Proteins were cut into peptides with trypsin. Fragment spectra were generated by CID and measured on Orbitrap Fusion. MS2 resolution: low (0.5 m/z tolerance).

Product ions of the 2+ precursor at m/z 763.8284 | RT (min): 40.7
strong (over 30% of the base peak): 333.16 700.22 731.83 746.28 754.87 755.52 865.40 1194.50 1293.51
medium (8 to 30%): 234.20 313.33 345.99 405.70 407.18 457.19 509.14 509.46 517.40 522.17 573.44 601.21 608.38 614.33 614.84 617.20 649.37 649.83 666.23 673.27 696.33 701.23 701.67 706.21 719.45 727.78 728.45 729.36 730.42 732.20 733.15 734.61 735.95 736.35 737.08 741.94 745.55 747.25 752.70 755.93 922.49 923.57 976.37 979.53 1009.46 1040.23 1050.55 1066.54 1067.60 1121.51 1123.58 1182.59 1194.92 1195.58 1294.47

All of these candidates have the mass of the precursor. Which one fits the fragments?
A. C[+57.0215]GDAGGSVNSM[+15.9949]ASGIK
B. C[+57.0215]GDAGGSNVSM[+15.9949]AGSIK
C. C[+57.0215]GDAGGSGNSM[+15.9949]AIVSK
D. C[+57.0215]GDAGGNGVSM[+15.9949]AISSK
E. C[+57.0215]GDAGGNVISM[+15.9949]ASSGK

(C)
b and y ions with a match: 6 for A, 7 for B, 10 for C, 7 for D and 5 for E.

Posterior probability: 0.99
Peaks accounted for: {"234.20": "y2", "333.16": "y3 or b3", "517.40": "y5", "754.87": "p-H2O++", "865.40": "y8", "922.49": "y9", "923.57": "y9 13C", "1009.46": "y10", "1066.54": "y11", "1067.60": "y11 13C", "1123.58": "y12", "1194.50": "b13 or y13", "1293.51": "b14", "1294.47": "b14 13C"}